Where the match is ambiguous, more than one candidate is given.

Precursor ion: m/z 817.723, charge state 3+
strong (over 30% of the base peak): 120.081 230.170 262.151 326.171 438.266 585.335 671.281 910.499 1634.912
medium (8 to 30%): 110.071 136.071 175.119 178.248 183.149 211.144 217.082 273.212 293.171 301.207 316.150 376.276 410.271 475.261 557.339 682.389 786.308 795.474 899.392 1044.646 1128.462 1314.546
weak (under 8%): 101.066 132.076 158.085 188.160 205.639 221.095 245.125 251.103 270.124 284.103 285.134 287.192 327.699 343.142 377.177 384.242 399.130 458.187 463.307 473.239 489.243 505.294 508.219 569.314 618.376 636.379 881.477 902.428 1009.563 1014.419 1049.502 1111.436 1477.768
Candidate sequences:
1. (+229.16)-AHFPLDVQWNDLDYMDSR	0.99
Calculated mass: 2450.1528 Da
Bonds covered: 17 of 17
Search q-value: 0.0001
Protein: Lysosomal alpha-glucosidase (GAA, P10253)
Location: 394-411
Measured neutral mass: 2450.147 Da
Order not shown by the fragments: none
Identified fragments:
* 110.07 = imm H
* 120.08 = imm F
* 175.12 = y1
* 183.15 = internal-PL-CO
* 211.14 = internal-PL
* 230.17 = cleaved tag
* 245.13 = y2-NH3
* 262.15 = y2
* 273.21 = a1
* 285.13 = internal-HF
* 293.17 = b3 2+
* 301.21 = b1
* 326.17 = internal-PLD
* 377.18 = y3
* 410.27 = a2
* 438.27 = b2
* 458.19 = internal-NDLD
* 473.24 = internal-FPLD
* 508.22 = y4
* 557.34 = a3
* 569.31 = b8 2+
* 585.34 = b3
* 671.28 = y5
* 682.39 = b4
* 786.31 = y6
* 795.47 = b5
* 899.39 = y7
* 910.50 = b6
* 1009.56 = b7
* 1014.42 = y8
* 1111.44 = y9-NH3
* 1128.46 = y9
* 1314.55 = y10

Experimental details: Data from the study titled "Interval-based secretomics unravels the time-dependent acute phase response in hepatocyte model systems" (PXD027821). The sample material stems from Homo sapiens. Sample details: material: secretome (cell culture supernatant). Protein cleavage by trypsin. Spectra were acquired on Q Exactive.